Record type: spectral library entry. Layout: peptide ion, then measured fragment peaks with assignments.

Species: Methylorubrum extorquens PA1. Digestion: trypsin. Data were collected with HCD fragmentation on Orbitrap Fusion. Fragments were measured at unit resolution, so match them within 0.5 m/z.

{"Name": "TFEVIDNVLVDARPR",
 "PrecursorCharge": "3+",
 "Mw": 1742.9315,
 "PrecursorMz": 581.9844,
 "msms": [[120.12,1048,"imm F"],[129.15,281],[130.18,399],[136.21,351],[176.13,302],[177.12,370],[185.22,677],[201.20,645],[221.16,9355,"a2"],[222.15,638],[229.15,833],[249.07,3047,"b2"],[250.04,779],[272.09,292,"y2"],[277.05,350],[329.04,387],[343.28,511],[378.21,1001,"b3"],[379.18,472],[414.40,410],[442.33,556],[463.26,718],[477.35,379,"b4"],[482.35,558],[492.45,442],[493.25,321],[499.25,2413,"y4"],[509.44,338],[513.41,344],[517.54,363],[520.37,3176,"y9^2"],[521.06,615],[542.47,314],[555.00,458],[561.23,895],[565.26,674],[569.34,732],[575.89,525],[576.73,485],[577.84,1610,"y10^2"],[578.75,795],[597.34,400],[614.34,759],[630.03,320],[634.60,6211,"y11^2"],[635.51,1088],[639.44,398],[645.16,372],[654.38,352],[670.59,393],[683.90,5693,"y12^2"],[684.61,1439],[696.20,383],[739.50,2491,"y13-18^2"],[740.39,714],[748.47,10000,"y13^2"],[749.09,4028],[787.06,341],[804.14,405],[809.52,617],[814.58,433],[821.87,283],[822.54,432],[826.62,499,"y7"]]}
Confidence: high

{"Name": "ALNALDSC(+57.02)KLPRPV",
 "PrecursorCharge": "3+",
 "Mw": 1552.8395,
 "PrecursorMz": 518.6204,
 "msms": [[129.27,1094],[141.14,468],[149.14,1348],[157.11,10000,"a2"],[158.14,2477],[175.12,550],[185.14,2690,"b2"],[186.11,1855],[197.14,452,"y2-18"],[201.11,480],[214.13,442],[215.15,1316,"y2"],[221.00,671],[281.00,2214],[298.30,787],[299.05,4614,"b3"],[300.17,700],[340.96,532],[344.88,793],[359.03,680],[367.22,645],[369.15,510],[370.14,448],[397.29,654],[415.07,1230],[451.37,573],[455.67,505],[468.27,6646,"y4"],[469.33,1459,"y4+i"],[470.34,597],[478.90,1880,"y8^2"],[501.26,570],[521.91,833],[529.32,465],[536.52,2344,"y9^2"],[564.37,512,"y5-17"],[571.24,565],[578.29,490],[578.89,765],[581.39,2159,"y5"],[582.44,1516],[593.07,4043,"y10^2"],[594.10,612],[607.86,465],[627.47,479],[628.62,4468,"y11^2"],[629.65,533],[631.94,456],[668.15,922],[676.80,1959],[677.54,2408],[685.66,9253,"y12^2"],[686.46,3279],[709.65,1339,"y6 or b13-18^2"],[733.57,531],[742.57,447],[869.65,1075,"y7"],[902.65,619],[956.59,1179,"y8"],[957.61,857,"y8+i"],[1042.55,717],[1071.58,1243,"y9"],[1072.68,740,"y9+i"],[1185.55,759]]}
Confidence: high

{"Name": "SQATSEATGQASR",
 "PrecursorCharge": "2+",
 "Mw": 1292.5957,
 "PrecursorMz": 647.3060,
 "msms": [[173.10,529],[175.10,464,"y1"],[181.05,1495],[198.25,488,"b2-18"],[199.09,1058,"b2-17"],[216.10,10000,"b2"],[217.11,606],[262.14,520,"y2"],[270.03,618],[287.06,3076,"b3"],[287.97,484],[333.20,1338,"y3"],[335.07,559],[353.16,644],[370.13,778,"b4-18"],[371.05,667],[388.12,1292,"b4"],[389.15,587],[421.50,482],[422.29,472],[444.71,877,"y9-18^2"],[457.20,532,"b5-18"],[461.33,902,"y4"],[493.70,490],[499.38,548],[515.18,569],[518.26,3188,"y5"],[519.40,764,"y5+i"],[525.75,536],[527.67,479],[528.78,586],[530.79,1418,"y11-18^2"],[532.65,565],[545.54,640],[547.72,518],[551.12,611],[553.43,698],[557.39,519],[568.27,698],[578.01,557],[586.40,839,"b6-18"],[594.80,610],[611.24,685],[612.05,621],[619.46,4414,"y6"],[620.49,601,"y6+i"],[625.64,544],[629.55,2013],[638.19,785],[639.54,481],[675.33,597,"b7"],[690.41,5264,"y7"],[691.42,1170,"y7+i"],[819.48,3047,"y8"],[820.51,714,"y8+i"],[906.49,4204,"y9"],[907.53,1702,"y9+i"],[989.48,650,"y10-18"],[1007.63,4844,"y10"],[1008.52,1686,"y10+i"],[1060.58,1274,"y11-18"],[1061.58,705],[1078.56,5796,"y11"],[1079.56,1110,"y11+i"]]}
Confidence: high

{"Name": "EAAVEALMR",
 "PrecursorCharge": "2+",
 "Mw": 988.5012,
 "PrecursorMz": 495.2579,
 "msms": [[120.25,668],[129.21,595],[130.23,275],[136.15,573],[143.12,2446],[147.15,341],[155.23,675],[157.18,382,"y1-18"],[159.01,308],[171.14,486],[173.15,1930,"a2"],[175.20,1405,"y1"],[183.16,1160,"b2-18"],[185.17,260],[199.07,264],[200.14,273],[201.10,1570,"b2"],[226.26,583],[229.18,792],[254.05,465,"b3-18"],[260.24,357],[261.14,240],[262.55,308],[272.05,874,"b3"],[284.09,356],[285.15,265],[289.06,424],[300.12,381],[306.09,769,"y2"],[314.02,324],[325.11,2438],[343.18,233],[353.19,835,"b4-18"],[354.06,239,"b4-18+i"],[359.95,367],[365.18,269],[369.20,255],[389.22,349],[413.40,363],[418.26,295],[419.20,1698,"y3"],[430.63,304],[462.21,281],[474.24,257],[481.98,577],[486.12,384],[490.29,5352,"y4"],[491.41,904,"y4+i"],[506.40,242],[515.09,320],[530.97,272],[542.37,968],[543.32,571],[592.65,271],[601.33,2125,"y5-18"],[602.41,340],[619.34,10000,"y5"],[620.25,1270,"y5+i"],[648.99,236],[656.45,258],[718.48,2590,"y6"],[719.39,506,"y6+i"],[789.51,2247,"y7"],[790.45,421,"y7+i"]]}
Confidence: high

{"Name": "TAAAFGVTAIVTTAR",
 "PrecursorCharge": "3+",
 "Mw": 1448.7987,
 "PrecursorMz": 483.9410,
 "msms": [[115.31,1350],[120.16,4763,"imm F"],[129.25,1877],[136.22,1514],[145.06,5522,"a2"],[147.01,1332],[157.07,3281,"y1-18"],[173.14,3813,"b2"],[175.19,3586,"y1"],[183.13,1844],[185.09,3730],[201.12,1792],[215.08,1799],[229.09,1716],[244.22,1376,"b3"],[255.20,1526],[265.92,1454],[272.09,1647],[301.91,2795],[310.10,1473],[315.25,1521,"b4"],[319.06,1835],[322.00,2194],[347.17,3574,"y3"],[351.24,2600],[369.26,1359],[377.47,1437],[381.46,1481],[386.70,2559],[399.04,1454],[440.21,1655],[448.27,9570,"y4"],[449.34,1940,"y4+i"],[450.10,2106],[469.11,2610],[475.62,1765],[489.17,2539],[501.37,4099],[503.23,1587],[504.22,2328],[517.21,2023],[523.25,2070],[529.65,2559],[532.64,1393],[546.55,1652],[547.39,10000,"y5"],[548.36,5601],[586.27,1901],[602.43,1487],[625.40,1346],[626.31,1748],[631.22,1556],[635.23,1508],[645.26,1865],[651.39,1826],[660.53,3511,"y6"],[698.39,1466],[702.24,1415],[703.45,1414],[731.48,2634,"y7"],[732.50,2214],[772.54,1567],[787.26,1941],[833.63,2678]]}
Confidence: high

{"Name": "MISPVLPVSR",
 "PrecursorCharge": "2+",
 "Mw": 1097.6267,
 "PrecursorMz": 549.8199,
 "msms": [[120.20,1519],[129.20,544],[136.22,612],[157.13,792,"y1-18"],[169.10,1146],[172.21,1947],[175.11,1197,"y1"],[185.06,1192],[197.20,1588],[199.32,682],[201.04,965],[217.16,10000,"a2"],[218.13,691],[229.46,1142],[244.07,405,"y2-18"],[245.15,3589,"b2"],[266.12,787],[284.10,1975],[285.17,526],[310.13,535],[332.24,1697,"b3"],[342.95,605],[369.36,895],[379.20,656],[384.22,5356,"y7^2"],[385.00,583],[397.32,1162],[418.90,812,"y8-18^2"],[427.76,1346,"y8^2"],[432.02,450],[446.22,986],[447.89,491],[454.45,396],[458.20,8086,"y4"],[459.27,970,"y4+i"],[489.32,696],[491.05,645],[530.08,428],[535.76,414],[541.45,578],[544.39,494],[553.31,679,"y5-18"],[554.15,477],[571.37,4751,"y5"],[572.36,924,"y5+i"],[588.88,811],[593.18,768],[604.76,679],[628.28,504],[630.41,421],[670.43,1840,"y6"],[671.54,441,"y6+i"],[673.13,932],[684.29,571],[696.01,430],[720.07,804],[746.76,797],[767.51,7085,"y7"],[768.44,2073,"y7+i"],[784.41,503],[854.61,6064,"y8"],[855.62,2104,"y8+i"],[967.56,397,"y9"],[1051.71,395]]}
Confidence: high